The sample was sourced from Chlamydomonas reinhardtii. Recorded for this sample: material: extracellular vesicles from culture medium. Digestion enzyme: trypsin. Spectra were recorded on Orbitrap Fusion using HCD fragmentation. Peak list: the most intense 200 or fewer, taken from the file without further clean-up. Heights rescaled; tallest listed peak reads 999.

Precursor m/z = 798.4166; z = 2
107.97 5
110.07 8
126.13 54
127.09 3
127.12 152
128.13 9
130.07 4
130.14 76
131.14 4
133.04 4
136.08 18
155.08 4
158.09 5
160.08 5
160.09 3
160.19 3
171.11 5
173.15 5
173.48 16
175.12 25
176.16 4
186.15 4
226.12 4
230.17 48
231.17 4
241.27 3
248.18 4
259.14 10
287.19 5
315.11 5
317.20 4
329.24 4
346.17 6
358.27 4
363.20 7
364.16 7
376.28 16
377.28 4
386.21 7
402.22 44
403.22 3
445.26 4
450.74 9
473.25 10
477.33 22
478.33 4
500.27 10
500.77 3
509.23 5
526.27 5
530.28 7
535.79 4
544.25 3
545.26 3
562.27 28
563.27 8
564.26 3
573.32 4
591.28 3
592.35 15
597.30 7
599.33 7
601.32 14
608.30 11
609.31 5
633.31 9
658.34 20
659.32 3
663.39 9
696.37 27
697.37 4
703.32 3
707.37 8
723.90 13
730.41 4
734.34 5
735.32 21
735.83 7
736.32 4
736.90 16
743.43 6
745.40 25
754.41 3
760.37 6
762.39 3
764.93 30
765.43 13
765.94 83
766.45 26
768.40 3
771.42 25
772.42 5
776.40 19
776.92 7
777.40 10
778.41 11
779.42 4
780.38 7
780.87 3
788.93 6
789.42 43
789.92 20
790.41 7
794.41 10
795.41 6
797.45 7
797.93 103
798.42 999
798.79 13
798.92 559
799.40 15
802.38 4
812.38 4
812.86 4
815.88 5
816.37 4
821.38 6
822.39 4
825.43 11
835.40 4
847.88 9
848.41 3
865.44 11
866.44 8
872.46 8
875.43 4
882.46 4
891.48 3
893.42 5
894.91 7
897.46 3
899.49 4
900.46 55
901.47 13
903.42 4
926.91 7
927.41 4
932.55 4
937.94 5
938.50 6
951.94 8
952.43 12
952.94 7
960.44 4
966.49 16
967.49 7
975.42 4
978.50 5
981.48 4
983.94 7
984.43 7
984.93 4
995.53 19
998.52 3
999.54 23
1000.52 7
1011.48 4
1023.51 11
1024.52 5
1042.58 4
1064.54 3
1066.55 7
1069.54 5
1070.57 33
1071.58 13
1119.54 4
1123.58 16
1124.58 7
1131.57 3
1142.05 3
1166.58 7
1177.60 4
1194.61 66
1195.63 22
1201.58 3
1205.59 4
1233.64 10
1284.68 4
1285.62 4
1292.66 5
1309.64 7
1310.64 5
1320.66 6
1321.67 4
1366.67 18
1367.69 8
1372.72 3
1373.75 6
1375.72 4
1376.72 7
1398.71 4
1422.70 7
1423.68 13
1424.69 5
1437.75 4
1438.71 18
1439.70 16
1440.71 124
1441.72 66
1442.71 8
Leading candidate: [TMT6plex]-GDAGAGLEVAYSTR
Reliability: near certain
Other candidates: nothing close
Mods: a TMT 6/10/11-plex tag on the N-terminus; Theoretical neutral mass: 1594.8154 Da; Mass error: +2.0 ppm; Intensity explained: 64%; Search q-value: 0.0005; Neutral mass: 1594.819 Da; Residues the ladder does not order: none
Explained peaks:
| m/z | ion |
|---|---|
| 798.42 | p^2 |
| 798.92 | p^2 isotope |
| 127.12 | reporter |
| 130.14 | reporter |
| 1194.61 | y12 |
| 900.46 | b8 |
| 126.13 | reporter |
| 230.17 | tag ion |
| 402.22 | b2 |
| 789.42 | p-H2O^2 |
| 1070.57 | b10 |
| 696.37 | y6 |
| 771.42 | b7 |
| 175.12 | y1 |
| 999.54 | b9 |
| 1195.63 | y12 isotope |
| 789.92 | p-H2O^2 isotope |
| 658.34 | b6 |
| 995.53 | y9 |
| 136.08 | Imm-Y |
| 1123.58 | y11 |
| 601.32 | b5 |
| 901.47 | b8 isotope |
| 473.25 | b3 |
| 1233.64 | b11 |
| 259.14 | y2-NH3 |
| 128.13 | reporter |
| 1309.64 | y13 |
| 1124.58 | y11 isotope |
| 597.30 | y5 |
| 363.20 | y3 |
| 1066.55 | y10 |
| 530.28 | b4 |
| 743.43 | a7 |
| 938.50 | y8 |
| 346.17 | y3-NH3 |
| 1320.66 | b12 |
| 287.19 | b1 |
| 526.27 | y4 |
| 772.42 | b7 isotope |
| 509.23 | y4-NH3 |
| 158.09 | y1-NH3 |
| 978.50 | y9-NH3 |
| 1310.64 | y13 isotope |
| 697.37 | y6 isotope |
| 573.32 | a5 |
| 231.17 | tag ion isotope |
| 131.14 | reporter |
| 1321.67 | b12 isotope |
| 445.26 | a3 |
| 882.46 | b8-H2O |
| 1042.58 | a10 |
| 403.22 | b2 isotope |